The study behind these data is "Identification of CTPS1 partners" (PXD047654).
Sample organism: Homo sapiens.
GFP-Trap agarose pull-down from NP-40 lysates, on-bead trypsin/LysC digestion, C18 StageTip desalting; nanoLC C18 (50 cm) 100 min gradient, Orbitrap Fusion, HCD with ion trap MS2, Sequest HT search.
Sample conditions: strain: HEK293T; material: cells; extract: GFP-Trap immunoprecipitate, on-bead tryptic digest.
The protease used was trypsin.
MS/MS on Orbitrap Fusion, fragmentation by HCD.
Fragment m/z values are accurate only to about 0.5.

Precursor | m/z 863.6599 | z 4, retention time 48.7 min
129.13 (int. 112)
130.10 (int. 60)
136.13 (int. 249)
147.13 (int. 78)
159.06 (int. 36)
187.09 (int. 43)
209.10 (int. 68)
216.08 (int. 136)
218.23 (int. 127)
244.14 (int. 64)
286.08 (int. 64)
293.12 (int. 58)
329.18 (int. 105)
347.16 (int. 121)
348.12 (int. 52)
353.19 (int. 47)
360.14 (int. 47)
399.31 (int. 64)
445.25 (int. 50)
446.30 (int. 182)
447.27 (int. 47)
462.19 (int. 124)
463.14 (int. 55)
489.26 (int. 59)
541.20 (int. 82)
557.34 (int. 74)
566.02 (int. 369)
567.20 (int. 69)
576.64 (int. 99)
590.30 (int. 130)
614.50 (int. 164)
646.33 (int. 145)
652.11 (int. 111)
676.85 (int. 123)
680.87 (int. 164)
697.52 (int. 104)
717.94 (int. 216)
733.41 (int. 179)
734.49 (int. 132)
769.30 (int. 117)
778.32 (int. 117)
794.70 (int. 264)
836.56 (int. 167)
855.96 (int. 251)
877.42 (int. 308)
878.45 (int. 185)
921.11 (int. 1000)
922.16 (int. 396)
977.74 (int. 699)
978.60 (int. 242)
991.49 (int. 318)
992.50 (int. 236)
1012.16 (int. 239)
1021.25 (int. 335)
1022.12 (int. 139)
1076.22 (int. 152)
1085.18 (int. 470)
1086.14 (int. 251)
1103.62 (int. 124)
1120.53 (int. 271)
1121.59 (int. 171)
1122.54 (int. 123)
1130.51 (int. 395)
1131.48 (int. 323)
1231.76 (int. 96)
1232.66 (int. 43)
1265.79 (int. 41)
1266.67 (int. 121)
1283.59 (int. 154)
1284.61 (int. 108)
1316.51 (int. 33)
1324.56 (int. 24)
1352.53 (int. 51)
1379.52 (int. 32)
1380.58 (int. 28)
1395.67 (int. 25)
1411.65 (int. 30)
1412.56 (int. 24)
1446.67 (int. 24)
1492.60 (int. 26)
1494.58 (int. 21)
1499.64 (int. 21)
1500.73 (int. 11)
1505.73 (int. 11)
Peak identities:
mz,ion
147.13,y1 +K
218.23,y2 +A
347.16,y3 +E
446.30,y4 +V
733.41,y7 +STV
877.42,y9 +GS
991.49,y10 +N
1120.53,y11 +E
1283.59,y12 +Y
1411.65,y13 +Q
244.14,b2 +KD
462.19,b4 +FA
921.11,b16²⁺
614.50,b16³⁺
977.74,b17²⁺ +L
652.11,b17³⁺
1085.18,b19²⁺ +SQ
778.32,b20³⁺ +Y
1316.51,b23²⁺ +ENG
129.13,y1-H2O
329.18,y3-H2O
445.25,b4-NH3
541.20,b5-H2O
1012.16,b18-H2O²⁺
1076.22,b19-H2O²⁺
216.08,a2
646.33,y6 or b6
1021.25,b18²⁺ or y28³⁺
136.13,immonium Y
447.27,y4 iso1
878.45,y9 iso1
992.50,y10 iso1
1121.59,y11 iso1
1284.61,y12 iso1
1412.56,y13 iso1
Call: KDFAPSEKHEQADEDLLSQYENGSSTVVEAK - near certain, 99%
Elemental formula: C147H227N39O57 | Precursor mass error: +1.2 ppm | Intensity explained: 56% | Organism: Homo sapiens | Measured neutral mass: 3450.610 Da | Residues whose order the peaks leave open: K1-D2, F3-A4, P5-L16, S25-V27